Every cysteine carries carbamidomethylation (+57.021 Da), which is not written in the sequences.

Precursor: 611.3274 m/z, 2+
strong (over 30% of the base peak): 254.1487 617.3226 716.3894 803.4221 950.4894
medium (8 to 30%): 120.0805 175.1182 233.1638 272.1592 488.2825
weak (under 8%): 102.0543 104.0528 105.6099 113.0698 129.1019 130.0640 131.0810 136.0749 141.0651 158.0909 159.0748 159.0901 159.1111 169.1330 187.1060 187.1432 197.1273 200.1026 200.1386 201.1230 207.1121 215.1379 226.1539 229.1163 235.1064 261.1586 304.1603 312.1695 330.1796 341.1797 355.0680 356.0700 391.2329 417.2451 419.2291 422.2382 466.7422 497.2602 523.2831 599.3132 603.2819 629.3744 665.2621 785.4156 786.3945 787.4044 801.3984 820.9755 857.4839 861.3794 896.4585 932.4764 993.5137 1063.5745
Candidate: GTLFSVEALER (0.99)
Mods: none; Formula: C54H88N14O18; Calculated monoisotopic mass: 1220.6401 Da; Error: +0.1 ppm; Explained intensity: 83%; Bond coverage: 9 of 10; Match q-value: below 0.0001; Measured neutral mass: 1220.640 Da; Stretches of unproven order: G1-T2
Explained peaks: 102.0543 = E immonium, 120.0805 = F immonium, 131.0810 = a2, 141.0651 = b2-18, 158.0909 = y1-17, 159.0748 = b2, 159.1111 = internal-SV-28, 175.1182 = y1, 187.1060 = internal-SV, 187.1432 = internal-TL-28, 197.1273 = internal-TL-18, 201.1230 = internal-VE-28, 207.1121 = internal-FS-28, 215.1379 = internal-TL, 229.1163 = internal-VE, 233.1638 = internal-LF-28, 235.1064 = internal-FS, 254.1487 = b3-18, 261.1586 = internal-LF, 272.1592 = b3, 304.1603 = y2, 391.2329 = a4, 417.2451 = y3, 419.2291 = b4, 466.7422 = y8-18^2, 488.2825 = y4, 523.2831 = y9-18^2, 599.3132 = y5-18, 617.3226 = y5, 716.3894 = y6, 785.4156 = y7-18, 786.3945 = y7-17, 803.4221 = y7, 932.4764 = y8-18, 950.4894 = y8, 1063.5745 = y9

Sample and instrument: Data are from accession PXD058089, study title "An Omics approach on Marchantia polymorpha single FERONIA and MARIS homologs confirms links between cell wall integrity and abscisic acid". The origin of the sample is Marchantia polymorpha. The sample: run type: fraction series; material: thallus with rhizoids; pooled conditions: Tak-1, Tak-2, Mpfer-1, Mpmri-1; extract: strong cation exchange fractionation; fraction: SCX fraction 8. Digested with trypsin. Spectra were acquired by HCD fragmentation; the instrument was Q Exactive Plus.